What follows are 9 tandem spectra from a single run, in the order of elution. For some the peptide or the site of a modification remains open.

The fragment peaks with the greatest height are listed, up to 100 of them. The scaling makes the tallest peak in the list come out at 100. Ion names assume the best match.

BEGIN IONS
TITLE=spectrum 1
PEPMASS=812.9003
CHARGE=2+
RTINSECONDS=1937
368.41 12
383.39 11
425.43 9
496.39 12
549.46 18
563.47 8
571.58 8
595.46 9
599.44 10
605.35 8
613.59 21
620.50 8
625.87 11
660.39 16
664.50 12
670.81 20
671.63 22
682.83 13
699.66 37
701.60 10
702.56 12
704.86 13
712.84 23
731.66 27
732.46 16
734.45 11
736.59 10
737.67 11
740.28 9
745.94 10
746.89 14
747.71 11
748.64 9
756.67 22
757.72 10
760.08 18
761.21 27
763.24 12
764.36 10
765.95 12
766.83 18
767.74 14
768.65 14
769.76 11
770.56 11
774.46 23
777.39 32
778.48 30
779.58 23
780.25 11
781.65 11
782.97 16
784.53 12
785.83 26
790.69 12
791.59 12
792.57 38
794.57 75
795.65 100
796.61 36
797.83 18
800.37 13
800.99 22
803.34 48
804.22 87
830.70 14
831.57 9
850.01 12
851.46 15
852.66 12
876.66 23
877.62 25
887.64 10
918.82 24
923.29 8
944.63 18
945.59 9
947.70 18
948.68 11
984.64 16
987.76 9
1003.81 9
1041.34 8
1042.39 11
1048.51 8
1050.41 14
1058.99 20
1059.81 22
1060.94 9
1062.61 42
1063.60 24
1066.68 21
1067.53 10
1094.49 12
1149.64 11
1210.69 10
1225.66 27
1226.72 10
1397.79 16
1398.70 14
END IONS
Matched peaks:
* 549.46 = y5
* 777.39 = y7
* 876.66 = y8
* 947.70 = y9
* 1062.61 = y10
* 1225.66 = y11
* 613.59 = y11(2+)
* 1397.79 = y13
* 699.66 = y13(2+)
* 563.47 = b5
* 383.39 = b4-17
* 660.39 = b6-18
* 804.22 = prec-18(2+)
* 948.68 = y9+i
* 1063.60 = y10+i
* 1226.72 = y11+i
* 1398.70 = y13+i
Best match: QVTAYN[Deamidated]AVNNSTVSR
Probability correct: 55%
Other candidates: QVTAYNAVNN[Deamidated]STVSR 35%; QVTAYNAVN[Deamidated]NSTVSR 10%
These differ only in where the modification sits.

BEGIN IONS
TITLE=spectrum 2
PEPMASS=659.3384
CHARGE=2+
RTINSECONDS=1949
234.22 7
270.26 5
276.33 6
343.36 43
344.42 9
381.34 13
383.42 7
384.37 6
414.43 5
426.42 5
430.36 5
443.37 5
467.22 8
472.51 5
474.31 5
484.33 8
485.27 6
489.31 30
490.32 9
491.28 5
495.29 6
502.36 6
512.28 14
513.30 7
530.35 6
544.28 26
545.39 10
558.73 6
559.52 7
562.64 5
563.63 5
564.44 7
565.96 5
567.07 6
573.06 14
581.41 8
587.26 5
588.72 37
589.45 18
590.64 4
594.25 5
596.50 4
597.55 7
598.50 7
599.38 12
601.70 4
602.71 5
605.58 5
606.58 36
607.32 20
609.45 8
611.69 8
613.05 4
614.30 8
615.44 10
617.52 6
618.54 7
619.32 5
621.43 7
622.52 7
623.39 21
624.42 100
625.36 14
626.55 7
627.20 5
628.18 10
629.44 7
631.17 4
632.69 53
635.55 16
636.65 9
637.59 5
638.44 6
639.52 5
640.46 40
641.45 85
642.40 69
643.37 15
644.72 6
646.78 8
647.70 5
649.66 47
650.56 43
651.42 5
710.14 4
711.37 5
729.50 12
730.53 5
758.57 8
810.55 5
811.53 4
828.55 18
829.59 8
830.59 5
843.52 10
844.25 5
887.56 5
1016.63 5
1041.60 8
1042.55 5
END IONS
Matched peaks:
* 276.33 = y2
* 489.31 = y4
* 588.72 = y5
* 758.57 = y7
* 887.56 = y8
* 1016.63 = y9
* 573.06 = y10(2+)
* 623.39 = y11(2+)
* 430.36 = b4
* 729.50 = b7
* 828.55 = b8
* 1041.60 = b10
* 640.46 = b6-18
* 711.37 = b7-18
* 810.55 = b8-18
* 649.66 = prec-18(2+)
* 490.32 = y4+i
* 730.53 = b7+i
* 829.59 = b8+i
* 1042.55 = b10+i
Best match: ATQEEVAVNVTR at M+1
Probability correct: 90%

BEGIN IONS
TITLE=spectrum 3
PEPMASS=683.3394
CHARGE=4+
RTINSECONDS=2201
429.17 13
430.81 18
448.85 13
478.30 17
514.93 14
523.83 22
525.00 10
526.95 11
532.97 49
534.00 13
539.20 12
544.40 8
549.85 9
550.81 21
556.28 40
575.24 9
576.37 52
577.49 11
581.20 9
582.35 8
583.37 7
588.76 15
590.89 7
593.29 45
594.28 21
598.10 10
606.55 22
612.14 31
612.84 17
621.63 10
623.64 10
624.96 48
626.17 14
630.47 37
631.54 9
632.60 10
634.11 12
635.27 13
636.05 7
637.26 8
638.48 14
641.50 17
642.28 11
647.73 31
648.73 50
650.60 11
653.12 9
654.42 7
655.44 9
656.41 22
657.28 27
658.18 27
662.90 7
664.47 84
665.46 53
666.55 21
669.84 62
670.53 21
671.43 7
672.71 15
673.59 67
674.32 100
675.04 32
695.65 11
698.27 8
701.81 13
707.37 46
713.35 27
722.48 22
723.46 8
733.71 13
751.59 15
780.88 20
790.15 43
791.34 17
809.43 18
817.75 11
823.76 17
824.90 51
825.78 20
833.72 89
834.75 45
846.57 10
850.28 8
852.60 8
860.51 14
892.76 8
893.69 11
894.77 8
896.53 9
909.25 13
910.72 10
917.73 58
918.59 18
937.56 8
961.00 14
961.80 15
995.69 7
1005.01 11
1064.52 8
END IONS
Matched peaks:
* 478.30 = y4
* 593.29 = y5
* 722.48 = y6
* 809.43 = y7
* 896.53 = y8
* 1064.52 = y10
* 532.97 = y10(2+)
* 790.15 = b14(2+)
* 833.72 = b15(2+)
* 556.28 = b15(3+)
* 917.73 = b17(2+)
* 612.14 = b17(3+)
* 961.00 = b18(2+)
* 852.60 = b24(3+)
* 995.69 = b19-18(2+)
* 594.28 = y5+i
* 723.46 = y6+i
Best match: EKLETTQRPGPEVLSPASSEDSESR at M+1
Probability correct: 98%

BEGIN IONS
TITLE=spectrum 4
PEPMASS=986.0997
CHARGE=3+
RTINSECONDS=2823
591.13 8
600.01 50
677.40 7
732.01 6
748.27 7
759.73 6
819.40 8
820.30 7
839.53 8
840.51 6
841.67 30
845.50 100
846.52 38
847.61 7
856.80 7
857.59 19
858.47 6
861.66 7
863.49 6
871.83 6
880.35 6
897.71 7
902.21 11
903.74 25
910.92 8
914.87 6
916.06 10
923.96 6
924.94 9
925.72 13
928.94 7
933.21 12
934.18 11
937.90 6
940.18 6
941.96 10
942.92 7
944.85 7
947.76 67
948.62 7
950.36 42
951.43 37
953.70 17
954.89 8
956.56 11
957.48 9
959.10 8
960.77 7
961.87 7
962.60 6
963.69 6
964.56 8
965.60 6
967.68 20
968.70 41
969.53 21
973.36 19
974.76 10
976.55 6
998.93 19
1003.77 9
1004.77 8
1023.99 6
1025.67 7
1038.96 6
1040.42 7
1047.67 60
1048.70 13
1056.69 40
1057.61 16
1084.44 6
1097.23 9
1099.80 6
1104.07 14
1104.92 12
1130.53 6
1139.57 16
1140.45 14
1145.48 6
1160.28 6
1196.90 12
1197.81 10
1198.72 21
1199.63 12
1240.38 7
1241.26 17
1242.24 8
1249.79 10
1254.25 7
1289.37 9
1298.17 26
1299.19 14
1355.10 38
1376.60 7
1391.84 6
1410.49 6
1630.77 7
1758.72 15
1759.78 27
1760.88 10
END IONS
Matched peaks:
* 677.40 = y7
* 748.27 = y8
* 845.50 = y9
* 973.36 = y10
* 1198.72 = y12
* 600.01 = y12(2+)
* 841.67 = y16(2+)
* 924.94 = y17(2+)
* 968.70 = y18(2+)
* 1003.77 = y19(2+)
* 1047.67 = y20(2+)
* 1104.07 = y21(2+)
* 1139.57 = y22(2+)
* 1196.90 = y23(2+)
* 1298.17 = y25(2+)
* 903.74 = y26(3+)
* 863.49 = b8
* 950.36 = b9
* 1758.72 = b16
* 1056.69 = b19(2+)
* 1391.84 = b27(2+)
* 1084.44 = y11-17
* 916.06 = y17-18(2+)
* 953.70 = prec-98(3+)
* 846.52 = y9+i
* 1199.63 = y12+i
Best match: FTIDSDAISASS[Phospho]PEKEPQQPAGGGDTDR
Probability correct: 90%
Other candidates: FTIDSDAISAS[Phospho]SPEKEPQQPAGGGDTDR 10%
These differ only in where the modification sits.

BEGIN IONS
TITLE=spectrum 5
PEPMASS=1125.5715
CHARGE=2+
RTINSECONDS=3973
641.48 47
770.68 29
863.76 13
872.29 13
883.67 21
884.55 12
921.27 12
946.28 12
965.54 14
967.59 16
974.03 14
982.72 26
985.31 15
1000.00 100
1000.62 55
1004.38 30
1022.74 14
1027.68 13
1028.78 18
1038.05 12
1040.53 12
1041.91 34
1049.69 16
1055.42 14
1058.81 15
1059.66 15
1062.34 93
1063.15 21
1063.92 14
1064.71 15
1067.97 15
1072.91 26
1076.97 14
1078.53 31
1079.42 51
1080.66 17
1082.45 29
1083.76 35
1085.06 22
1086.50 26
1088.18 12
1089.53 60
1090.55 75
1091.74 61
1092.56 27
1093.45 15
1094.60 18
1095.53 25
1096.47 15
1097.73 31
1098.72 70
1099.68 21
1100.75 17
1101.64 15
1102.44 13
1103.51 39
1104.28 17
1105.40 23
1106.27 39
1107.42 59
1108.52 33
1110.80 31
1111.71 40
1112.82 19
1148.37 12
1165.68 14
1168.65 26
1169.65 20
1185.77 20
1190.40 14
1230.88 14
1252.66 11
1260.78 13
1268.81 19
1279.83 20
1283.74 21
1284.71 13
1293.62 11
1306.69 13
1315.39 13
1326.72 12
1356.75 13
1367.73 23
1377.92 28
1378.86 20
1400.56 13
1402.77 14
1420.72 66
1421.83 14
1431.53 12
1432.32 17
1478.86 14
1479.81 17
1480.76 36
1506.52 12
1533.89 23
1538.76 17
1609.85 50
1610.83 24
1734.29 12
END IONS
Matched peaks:
* 641.48 = y6
* 770.68 = y7
* 883.67 = y8
* 982.72 = y9
* 1168.65 = y10
* 1283.74 = y11
* 1420.72 = y12
* 1533.89 = y13
* 967.59 = b9
* 1082.45 = b10
* 1268.81 = b11
* 1367.73 = b12
* 1480.76 = b13
* 1609.85 = b14
* 884.55 = y8+i
* 1169.65 = y10+i
* 1284.71 = y11+i
* 1421.83 = y12+i
* 1610.83 = b14+i
Best match: STDVNAEIHDWVIEPVVGNR
Probability correct: 90%

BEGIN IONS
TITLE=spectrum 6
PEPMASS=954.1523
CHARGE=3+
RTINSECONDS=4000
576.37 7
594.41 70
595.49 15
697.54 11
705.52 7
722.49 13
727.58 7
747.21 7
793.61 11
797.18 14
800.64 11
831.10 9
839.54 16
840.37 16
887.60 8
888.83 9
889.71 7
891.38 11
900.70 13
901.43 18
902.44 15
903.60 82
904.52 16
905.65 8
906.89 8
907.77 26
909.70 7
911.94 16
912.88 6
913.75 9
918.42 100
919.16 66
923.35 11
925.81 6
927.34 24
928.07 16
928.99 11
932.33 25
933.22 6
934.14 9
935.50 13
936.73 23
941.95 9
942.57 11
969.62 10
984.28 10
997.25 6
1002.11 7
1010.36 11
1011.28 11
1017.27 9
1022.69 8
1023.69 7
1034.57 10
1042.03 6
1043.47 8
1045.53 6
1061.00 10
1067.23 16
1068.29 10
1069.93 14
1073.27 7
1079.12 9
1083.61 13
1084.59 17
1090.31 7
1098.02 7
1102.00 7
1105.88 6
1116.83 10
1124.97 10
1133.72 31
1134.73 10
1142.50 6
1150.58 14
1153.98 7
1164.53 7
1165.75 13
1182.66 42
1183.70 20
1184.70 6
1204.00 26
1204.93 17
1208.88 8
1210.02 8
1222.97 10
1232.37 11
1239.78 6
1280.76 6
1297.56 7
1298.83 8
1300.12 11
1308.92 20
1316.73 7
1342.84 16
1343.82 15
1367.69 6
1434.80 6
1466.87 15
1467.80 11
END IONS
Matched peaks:
* 594.41 = y6
* 722.49 = y7
* 793.61 = y8
* 1022.69 = y11
* 1150.58 = y12
* 697.54 = y14(2+)
* 839.54 = y17(2+)
* 1067.23 = y21(2+)
* 1316.73 = y26(2+)
* 727.58 = b7
* 969.62 = b9
* 1083.61 = b10
* 1182.66 = b11
* 1239.78 = b12
* 1367.69 = b13
* 1466.87 = b14
* 919.16 = b17(2+)
* 1133.72 = b22(2+)
* 1308.92 = b26(2+)
* 705.52 = y7-17
* 595.49 = y6+i
* 1183.70 = b11+i
* 1467.80 = b14+i
Best match: QVAVSELLENVGQVNEQDGGAQPGPVPK at M+1
Probability correct: 75%
Other candidates: QVAVSELLENVGQVN[Deamidated]EQDGGAQPGPVPK 10%
Deamidation and a 13C precursor both add about 1 Da.

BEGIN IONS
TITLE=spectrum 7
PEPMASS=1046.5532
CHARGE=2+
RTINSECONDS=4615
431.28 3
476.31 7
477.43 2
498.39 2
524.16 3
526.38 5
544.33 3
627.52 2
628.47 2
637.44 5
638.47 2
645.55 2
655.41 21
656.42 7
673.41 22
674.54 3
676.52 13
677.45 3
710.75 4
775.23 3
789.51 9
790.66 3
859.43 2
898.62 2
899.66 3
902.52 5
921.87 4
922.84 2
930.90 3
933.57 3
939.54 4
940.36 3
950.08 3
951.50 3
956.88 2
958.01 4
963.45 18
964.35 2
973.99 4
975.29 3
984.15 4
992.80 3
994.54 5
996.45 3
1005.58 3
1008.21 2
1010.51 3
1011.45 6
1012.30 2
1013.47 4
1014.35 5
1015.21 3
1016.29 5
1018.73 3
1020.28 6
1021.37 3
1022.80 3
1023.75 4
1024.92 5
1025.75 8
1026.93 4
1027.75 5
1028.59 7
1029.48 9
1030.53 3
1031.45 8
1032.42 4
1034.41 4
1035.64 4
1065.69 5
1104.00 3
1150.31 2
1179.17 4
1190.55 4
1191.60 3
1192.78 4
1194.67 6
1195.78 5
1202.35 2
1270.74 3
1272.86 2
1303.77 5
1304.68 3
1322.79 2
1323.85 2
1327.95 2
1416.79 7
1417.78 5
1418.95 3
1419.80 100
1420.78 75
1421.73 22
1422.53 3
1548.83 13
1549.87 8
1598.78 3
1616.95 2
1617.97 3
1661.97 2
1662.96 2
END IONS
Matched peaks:
* 476.31 = y4
* 676.52 = y6
* 789.51 = y7
* 902.52 = y8
* 1065.69 = y9
* 1194.67 = y10
* 1322.79 = y12
* 1419.80 = y13
* 1548.83 = y14
* 1661.97 = y15
* 431.28 = b4
* 544.33 = b5
* 673.41 = b6
* 898.62 = b9
* 1190.55 = b11
* 1303.77 = b12
* 1416.79 = b13
* 1616.95 = b15
* 526.38 = b5-18
* 655.41 = b6-18
* 477.43 = y4+i
* 674.54 = b6+i
* 677.45 = y6+i
* 790.66 = y7+i
* 1191.60 = b11+i
* 1195.78 = y10+i
* 1323.85 = y12+i
* 1417.78 = b13+i
* 1420.78 = y13+i
* 1549.87 = y14+i
* 1617.97 = b15+i
* 1662.96 = y15+i
Best match: TLTDLEPGAEYIISITAER
Probability correct: 99%

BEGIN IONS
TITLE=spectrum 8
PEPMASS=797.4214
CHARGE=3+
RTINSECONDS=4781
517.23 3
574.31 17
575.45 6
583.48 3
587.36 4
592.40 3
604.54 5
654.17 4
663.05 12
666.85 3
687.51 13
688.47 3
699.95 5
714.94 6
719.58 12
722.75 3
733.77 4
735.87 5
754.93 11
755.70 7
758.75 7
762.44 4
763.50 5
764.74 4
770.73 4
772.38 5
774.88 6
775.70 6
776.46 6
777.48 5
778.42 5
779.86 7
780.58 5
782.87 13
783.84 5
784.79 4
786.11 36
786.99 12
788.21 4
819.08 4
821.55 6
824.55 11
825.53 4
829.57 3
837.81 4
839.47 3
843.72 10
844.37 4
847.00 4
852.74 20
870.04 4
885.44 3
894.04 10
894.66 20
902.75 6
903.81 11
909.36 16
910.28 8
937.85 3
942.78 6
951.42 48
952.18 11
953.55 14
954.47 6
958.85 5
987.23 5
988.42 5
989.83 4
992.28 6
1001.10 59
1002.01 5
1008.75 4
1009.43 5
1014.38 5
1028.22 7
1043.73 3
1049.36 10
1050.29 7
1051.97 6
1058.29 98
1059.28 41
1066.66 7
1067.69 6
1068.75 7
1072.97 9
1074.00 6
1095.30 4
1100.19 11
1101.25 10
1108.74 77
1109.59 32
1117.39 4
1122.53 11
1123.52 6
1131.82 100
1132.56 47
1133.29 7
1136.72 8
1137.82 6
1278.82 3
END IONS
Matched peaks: no ion series assigned
Best match: no reliable match

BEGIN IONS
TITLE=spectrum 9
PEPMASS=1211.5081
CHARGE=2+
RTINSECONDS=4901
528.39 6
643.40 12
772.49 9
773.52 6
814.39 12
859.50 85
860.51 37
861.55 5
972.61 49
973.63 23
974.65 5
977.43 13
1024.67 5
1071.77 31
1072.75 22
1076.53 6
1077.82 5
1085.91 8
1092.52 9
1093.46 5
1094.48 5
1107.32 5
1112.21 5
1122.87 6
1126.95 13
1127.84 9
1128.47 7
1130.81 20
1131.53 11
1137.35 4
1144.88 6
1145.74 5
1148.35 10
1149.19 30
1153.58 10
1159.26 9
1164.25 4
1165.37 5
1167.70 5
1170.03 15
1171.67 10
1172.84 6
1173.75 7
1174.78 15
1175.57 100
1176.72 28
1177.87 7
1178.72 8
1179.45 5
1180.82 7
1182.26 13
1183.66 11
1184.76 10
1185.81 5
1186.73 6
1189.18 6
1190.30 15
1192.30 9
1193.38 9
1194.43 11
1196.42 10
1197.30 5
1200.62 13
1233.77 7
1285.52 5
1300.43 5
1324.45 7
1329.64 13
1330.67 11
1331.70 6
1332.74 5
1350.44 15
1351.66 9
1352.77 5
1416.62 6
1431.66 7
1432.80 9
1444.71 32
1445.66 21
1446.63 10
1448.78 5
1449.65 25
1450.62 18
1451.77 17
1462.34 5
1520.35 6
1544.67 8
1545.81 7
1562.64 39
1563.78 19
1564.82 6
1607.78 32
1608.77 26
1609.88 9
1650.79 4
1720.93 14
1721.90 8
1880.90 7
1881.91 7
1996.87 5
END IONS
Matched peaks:
* 528.39 = y4
* 643.40 = y5
* 772.49 = y6
* 859.50 = y7
* 972.61 = y8
* 1071.77 = y9
* 1200.62 = y10
* 1329.64 = y11
* 1444.71 = y12
* 1607.78 = y13
* 1720.93 = y14
* 1880.90 = y15
* 814.39 = b6
* 977.43 = b7
* 1092.52 = b8
* 1350.44 = b10
* 1449.65 = b11
* 1562.64 = b12
* 1183.66 = y10-17
* 1431.66 = b11-18
* 1544.67 = b12-18
* 860.51 = y7+i
* 973.63 = y8+i
* 1072.75 = y9+i
* 1093.46 = b8+i
* 1184.76 = y10-17+i
* 1330.67 = y11+i
* 1445.66 = y12+i
* 1450.62 = b11+i
* 1545.81 = b12-18+i
* 1563.78 = b12+i
* 1608.77 = y13+i
* 1721.90 = y14+i
* 1881.91 = y15+i
Best match: MFFDC[Carbamidomethyl]LYDEEVISEDAFYK at M+1
Probability correct: 90%

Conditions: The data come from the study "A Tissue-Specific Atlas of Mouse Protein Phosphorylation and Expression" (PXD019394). Species sampled: Mus musculus. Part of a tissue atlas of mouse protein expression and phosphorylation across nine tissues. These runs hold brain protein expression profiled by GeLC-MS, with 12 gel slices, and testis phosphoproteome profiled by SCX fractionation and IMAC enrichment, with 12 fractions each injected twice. Conditions of this sample: run type: fraction series; material: brain; extract: whole proteome, in-gel tryptic digest; fraction: 3. Proteins were subjected to digestion with trypsin. Note that the data were acquired on LTQ Orbitrap with CID fragmentation. Fragments were measured at unit resolution, so match them within 0.5 m/z.